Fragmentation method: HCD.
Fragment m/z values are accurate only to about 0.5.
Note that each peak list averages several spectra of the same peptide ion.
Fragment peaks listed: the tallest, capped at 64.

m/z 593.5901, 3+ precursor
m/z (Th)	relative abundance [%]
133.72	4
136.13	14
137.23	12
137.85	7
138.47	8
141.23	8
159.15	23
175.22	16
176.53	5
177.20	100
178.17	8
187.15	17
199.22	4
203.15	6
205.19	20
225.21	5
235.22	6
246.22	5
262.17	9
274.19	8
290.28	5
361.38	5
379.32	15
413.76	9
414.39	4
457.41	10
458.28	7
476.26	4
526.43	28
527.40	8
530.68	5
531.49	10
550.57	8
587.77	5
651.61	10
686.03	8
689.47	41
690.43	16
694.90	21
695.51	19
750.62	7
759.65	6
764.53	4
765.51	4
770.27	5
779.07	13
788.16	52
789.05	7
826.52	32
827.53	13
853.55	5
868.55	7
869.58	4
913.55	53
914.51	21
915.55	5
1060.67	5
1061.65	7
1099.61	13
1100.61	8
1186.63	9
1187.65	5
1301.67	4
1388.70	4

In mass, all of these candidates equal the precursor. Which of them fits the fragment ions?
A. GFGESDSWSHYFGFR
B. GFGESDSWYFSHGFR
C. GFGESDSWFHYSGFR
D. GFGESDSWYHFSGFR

Best fit: A
Count of matched b and y ions: 19 for A, 16 for B, 15 for C and 16 for D.

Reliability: 0.99
Interpreted peaks: y1 = 175.22; y3 = 379.32; y4 = 526.43; y5 = 689.47; y6 = 826.52; y6²⁺ = 413.76; y7 = 913.55; y7²⁺ = 457.41; y8 = 1099.61; y8²⁺ = 550.57; y9 = 1186.63; y10 = 1301.67; y10²⁺ = 651.61; y11 = 1388.70; y11²⁺ = 694.90; y12²⁺ = 759.65; y13²⁺ = 788.16; b2 = 205.19; b3 = 262.17; y11-H2O²⁺ = 686.03; y13-H2O²⁺ = 779.07; b2-H2O = 187.15; a2 = 177.20; p-H2O³⁺ = 587.77; immonium Y = 136.13; immonium W = 159.15; y4 M+1 = 527.40; y5 M+1 = 690.43; y6 M+1 = 827.53; y7 M+1 = 914.51; y8 M+1 = 1100.61; y9 M+1 = 1187.65